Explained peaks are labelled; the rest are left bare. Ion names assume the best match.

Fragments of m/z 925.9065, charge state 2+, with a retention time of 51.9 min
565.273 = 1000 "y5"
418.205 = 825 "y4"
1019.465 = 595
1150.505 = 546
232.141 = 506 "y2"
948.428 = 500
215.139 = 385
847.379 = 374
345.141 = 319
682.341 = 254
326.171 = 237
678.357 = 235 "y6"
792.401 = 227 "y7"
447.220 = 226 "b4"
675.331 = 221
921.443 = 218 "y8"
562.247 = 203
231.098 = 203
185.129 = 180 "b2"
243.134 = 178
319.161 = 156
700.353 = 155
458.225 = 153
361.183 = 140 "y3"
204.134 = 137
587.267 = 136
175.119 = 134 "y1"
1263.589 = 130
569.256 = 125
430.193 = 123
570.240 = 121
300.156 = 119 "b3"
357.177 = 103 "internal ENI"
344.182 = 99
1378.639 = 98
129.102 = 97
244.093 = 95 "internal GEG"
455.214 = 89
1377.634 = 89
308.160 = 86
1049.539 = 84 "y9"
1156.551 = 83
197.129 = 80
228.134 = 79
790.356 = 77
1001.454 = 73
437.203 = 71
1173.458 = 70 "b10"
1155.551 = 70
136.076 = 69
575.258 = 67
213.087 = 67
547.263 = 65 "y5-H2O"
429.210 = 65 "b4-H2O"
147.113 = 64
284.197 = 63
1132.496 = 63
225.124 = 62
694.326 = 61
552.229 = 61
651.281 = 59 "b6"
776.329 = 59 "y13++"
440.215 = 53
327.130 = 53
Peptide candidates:
1. IADFGM(+15.99)C(+47.98)KENIFGEGR	90%
Modifications: oxidation on M6 and trioxidation on C7 | Chemical formula: C77H119N21O28S2 | Monoisotopic mass: 1849.7975 Da | Precursor error: +0.5 ppm | Matched intensity: 39% | Backbone bonds with an ion: 13 of 15 | Protein: Protein kinase C delta type (Prkcd, P28867) | Neutral mass: 1849.798 Da

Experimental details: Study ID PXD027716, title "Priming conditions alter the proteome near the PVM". Sample: Mus musculus. The sample: strain: T. gondii ME49 expressing GFP and luciferase; material: bone marrow-derived dendritic cells; treatment: Toxoplasma gondii infection; time: 2 h post-infection. Proteolytic enzyme: trypsin. Instrument and fragmentation method: Q Exactive HF, HCD.